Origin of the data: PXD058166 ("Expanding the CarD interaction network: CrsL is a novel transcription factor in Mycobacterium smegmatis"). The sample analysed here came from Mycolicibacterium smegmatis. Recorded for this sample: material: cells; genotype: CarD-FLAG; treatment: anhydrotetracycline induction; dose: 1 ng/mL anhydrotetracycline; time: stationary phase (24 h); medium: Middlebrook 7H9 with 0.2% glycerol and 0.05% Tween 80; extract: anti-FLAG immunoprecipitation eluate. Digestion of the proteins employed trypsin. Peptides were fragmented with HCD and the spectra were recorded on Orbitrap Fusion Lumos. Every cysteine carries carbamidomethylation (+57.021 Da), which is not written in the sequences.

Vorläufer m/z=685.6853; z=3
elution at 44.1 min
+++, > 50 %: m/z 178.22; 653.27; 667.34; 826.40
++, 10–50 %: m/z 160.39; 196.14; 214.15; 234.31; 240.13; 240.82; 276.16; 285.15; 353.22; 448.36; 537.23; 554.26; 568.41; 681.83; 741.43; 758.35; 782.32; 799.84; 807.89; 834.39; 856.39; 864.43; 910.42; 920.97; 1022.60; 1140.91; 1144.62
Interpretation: DVLLEQVWGYRHPADTR, probability 90%
Modified residues: none; Molecular formula: C92H139N27O27; Calculated monoisotopic mass: 2054.0334 Da; Error: +0.3 ppm; Matched intensity: 13%; Bond coverage: 4 of 16; From protein: DNA-binding response regulator MtrA (mtrA, A0QTK2); Precursor neutral mass: 2054.034 Da
Fragment matches:
276.16,y2
807.89,y13^2+
864.43,y14^2+
920.97,y15^2+